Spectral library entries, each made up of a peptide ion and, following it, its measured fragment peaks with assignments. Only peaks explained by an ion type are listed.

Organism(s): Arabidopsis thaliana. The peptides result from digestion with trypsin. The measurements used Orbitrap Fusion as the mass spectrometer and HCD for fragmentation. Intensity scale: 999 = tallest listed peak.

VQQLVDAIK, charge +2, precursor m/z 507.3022
84.044	155	immonium Q-NH3
84.081	67	immonium K-NH3
86.096	404	immonium L/I
101.071	190	immonium Q
129.102	209	y1-H2O
130.086	212	y1-NH3
147.112	391	y1
200.139	91	a2
211.108	539	b2-NH3
214.156	73	int QL-CO
228.134	871	b2
242.149	127	int QL
257.124	70	int QQ
260.197	135	y2
286.140	151	int VDA
331.234	351	y3
341.217	74	int QLV
356.194	160	b3
384.737	106	y7-H2O^2+
399.225	224	int LVDA
446.261	620	y4
448.764	518	y8-H2O^2+
449.255	62	y8-NH3^2+
452.248	82	b4-NH3
456.247	93	int QLVD
545.330	493	y5
658.414	669	y6
768.460	255	y7-H2O
769.448	587	y7-NH3
786.473	999	y7
897.507	324	y8-NH3
914.534	88	y8
Estimated confidence: confident

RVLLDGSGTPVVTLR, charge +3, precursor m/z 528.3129
120.081	109	b2-NH3^2+
169.134	163	int PV-CO
175.119	74	y1
197.128	129	int PV
296.197	67	int PVV
342.724	476	y6^2+
369.262	128	b3
389.251	170	y3
412.756	50	y8-H2O^2+
482.345	120	b4
488.320	510	y4
522.311	146	prec-H2O^3+
587.389	273	y5
597.375	248	b5
654.396	241	b6
684.441	999	y6
723.414	56	b7-H2O
741.422	140	b7
770.454	84	a8
780.435	58	b8-H2O
798.448	455	b8
871.502	125	a9
899.495	214	b9
Estimated confidence: confident